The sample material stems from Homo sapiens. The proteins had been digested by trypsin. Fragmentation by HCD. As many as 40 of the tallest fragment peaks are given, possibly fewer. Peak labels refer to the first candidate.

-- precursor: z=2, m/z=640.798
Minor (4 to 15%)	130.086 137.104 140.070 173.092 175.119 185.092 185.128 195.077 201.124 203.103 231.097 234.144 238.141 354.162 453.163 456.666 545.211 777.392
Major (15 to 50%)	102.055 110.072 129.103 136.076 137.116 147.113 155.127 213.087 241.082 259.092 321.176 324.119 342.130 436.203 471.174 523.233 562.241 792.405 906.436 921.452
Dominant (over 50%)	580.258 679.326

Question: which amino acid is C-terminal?
Lysine (K).

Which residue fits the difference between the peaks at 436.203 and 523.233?
It works out to 87.030, which fits serine (S) (residue mass 87.032).

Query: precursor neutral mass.
1279.581 Da, i.e. (m/z − 1.00728) × 2.

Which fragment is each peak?
y6	580.258
y7	679.326
int(EE)	259.092
y1-18	129.103
a1	102.055
y3	321.176
b4-18	471.174
b3-18	342.130
y4	436.203
b2-18	213.087
int(EE-18)	241.082
y1	147.113
y8	792.405
y5	523.233
y9	921.452
y6-18	562.241
b2	231.097
y2	234.144
a2	203.103
y1-17	130.086

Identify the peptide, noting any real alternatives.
{"ETEELVGSN(+0.98)SSK": 0.99}

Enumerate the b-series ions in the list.
b2.

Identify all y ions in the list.
y1, y2, y3, y4, y5, y6, y7, y8 and y9.